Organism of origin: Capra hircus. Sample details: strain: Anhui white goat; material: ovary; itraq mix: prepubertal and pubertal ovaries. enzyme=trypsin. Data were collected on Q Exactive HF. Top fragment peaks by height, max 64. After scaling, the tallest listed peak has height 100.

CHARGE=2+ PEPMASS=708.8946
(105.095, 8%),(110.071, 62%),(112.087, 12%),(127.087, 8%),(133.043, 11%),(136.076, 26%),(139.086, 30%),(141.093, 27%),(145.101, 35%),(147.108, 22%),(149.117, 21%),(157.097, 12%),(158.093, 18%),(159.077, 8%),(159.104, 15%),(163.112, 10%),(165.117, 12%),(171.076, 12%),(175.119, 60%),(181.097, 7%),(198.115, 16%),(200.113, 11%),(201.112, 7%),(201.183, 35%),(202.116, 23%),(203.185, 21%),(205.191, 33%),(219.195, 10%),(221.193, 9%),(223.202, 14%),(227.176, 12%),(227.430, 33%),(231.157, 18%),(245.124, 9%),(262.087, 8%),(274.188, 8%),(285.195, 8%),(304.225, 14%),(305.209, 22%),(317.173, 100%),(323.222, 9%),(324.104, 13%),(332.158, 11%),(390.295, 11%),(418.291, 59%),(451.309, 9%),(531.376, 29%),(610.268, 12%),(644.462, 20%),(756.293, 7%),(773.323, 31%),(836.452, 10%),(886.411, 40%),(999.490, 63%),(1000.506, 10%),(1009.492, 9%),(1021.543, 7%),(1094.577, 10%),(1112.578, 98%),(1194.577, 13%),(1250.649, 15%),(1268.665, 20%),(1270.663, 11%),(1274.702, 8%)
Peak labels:
112.087,R-NH3 immonium
133.043,C(cam) immonium
136.076,Y immonium
158.093,y1-NH3
175.119,y1
245.124,y2-NH3
332.158,y3-NH3
390.295,a1
418.291,b1
531.376,b2
610.268,y5
644.462,b3
756.293,y6-NH3
773.323,y6
886.411,y7
999.490,y8
Call: [iTRAQ8plex]-LLIYC[Carbamidomethyl]TSSR
Reliability: firm, 98%
Chemical formula: C55[13C]7H105N16[15N]O18S; Mass error: -0.2 ppm; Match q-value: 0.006; Protein match: Ig-like domain-containing protein (A0A452E4Q7); Taxon: Capra hircus; Precursor neutral mass: 1415.775 Da; Order not fixed by the main ion series: C5-S8